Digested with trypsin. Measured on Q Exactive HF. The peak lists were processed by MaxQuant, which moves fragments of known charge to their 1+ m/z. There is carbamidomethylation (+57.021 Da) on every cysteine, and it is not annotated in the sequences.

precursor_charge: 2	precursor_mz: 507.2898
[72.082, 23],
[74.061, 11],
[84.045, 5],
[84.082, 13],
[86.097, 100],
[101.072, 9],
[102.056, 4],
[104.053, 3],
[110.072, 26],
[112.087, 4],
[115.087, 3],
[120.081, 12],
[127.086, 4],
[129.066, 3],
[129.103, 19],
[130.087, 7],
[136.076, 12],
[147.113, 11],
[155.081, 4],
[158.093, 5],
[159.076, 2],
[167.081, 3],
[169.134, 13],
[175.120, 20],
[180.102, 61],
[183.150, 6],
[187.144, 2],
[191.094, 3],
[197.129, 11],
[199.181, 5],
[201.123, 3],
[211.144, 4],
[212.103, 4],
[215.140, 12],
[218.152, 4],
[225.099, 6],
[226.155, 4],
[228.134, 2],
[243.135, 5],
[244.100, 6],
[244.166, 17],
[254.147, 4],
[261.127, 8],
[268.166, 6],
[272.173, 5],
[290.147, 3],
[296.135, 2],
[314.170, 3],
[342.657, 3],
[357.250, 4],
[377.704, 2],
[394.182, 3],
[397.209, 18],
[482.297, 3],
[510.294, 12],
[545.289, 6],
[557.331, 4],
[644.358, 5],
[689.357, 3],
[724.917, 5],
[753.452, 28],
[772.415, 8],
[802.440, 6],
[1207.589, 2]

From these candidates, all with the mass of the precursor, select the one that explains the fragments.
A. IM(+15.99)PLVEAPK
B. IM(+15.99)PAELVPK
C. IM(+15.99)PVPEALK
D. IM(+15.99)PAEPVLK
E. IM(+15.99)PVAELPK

IM(+15.99)PVAELPK, candidate E. b and y ions matched to peaks: 4 for A, 4 for B, 4 for C, 3 for D and 6 for E.

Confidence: 99%
Annotation: y1 (147.113), y2 (244.166), y3 (357.250), y5 (557.331), y7 (753.452), b2 (261.127), y1-H2O (129.103), y1-NH3 (130.087), y2-H2O (226.155), b2-CH4SO (197.129), int. PVA (268.166), int. AEL (314.170), int. PVAE (397.209), int. PVAEL (510.294), imm V (72.082), imm E-H2O (84.045), imm K-NH3 (84.082), imm L/I (86.097), imm E (102.056), imm M (104.053)